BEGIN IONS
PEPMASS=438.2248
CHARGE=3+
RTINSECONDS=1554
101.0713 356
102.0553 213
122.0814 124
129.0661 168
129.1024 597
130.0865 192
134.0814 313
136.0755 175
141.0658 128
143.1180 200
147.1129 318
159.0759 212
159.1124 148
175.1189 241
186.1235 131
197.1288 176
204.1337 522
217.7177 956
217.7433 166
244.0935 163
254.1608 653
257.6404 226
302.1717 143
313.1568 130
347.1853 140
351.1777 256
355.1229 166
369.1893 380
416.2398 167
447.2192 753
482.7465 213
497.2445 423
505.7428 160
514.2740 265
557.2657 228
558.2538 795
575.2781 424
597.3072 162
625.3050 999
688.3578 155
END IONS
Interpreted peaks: y1 +K 147.1129; y2 +G 204.1337; y4 +GE[+57.0215] 447.2192; y5 +Q 575.2781; y6 +L 688.3578; b2 +RP 254.1608; b3 +D 369.1893; b4 +Q 497.2445; b5 +Q 625.3050; b5^2+ 313.1568; y1-18 129.1024; y1-17 130.0865; y2-18 186.1235; y5-18 557.2657; y5-17 558.2538; b3-18 351.1777; a5 597.3072; DQ internal 244.0935; imm(Q) 101.0713
Candidate: RPDQQLQGE[+57.0215]GK
How sure: 0.75
Measured neutral mass: 1311.653 Da

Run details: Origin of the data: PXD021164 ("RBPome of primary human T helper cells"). In terms of species, the sample is from Homo sapiens. Experimental condition: material: CD4+ T helper cells (TH0 culture); treatment: UV crosslinking; extract: oligo-dT RNA interactome capture eluate, RNase treated. enzyme=trypsin. Instrument = Q Exactive HF; fragmentation = HCD.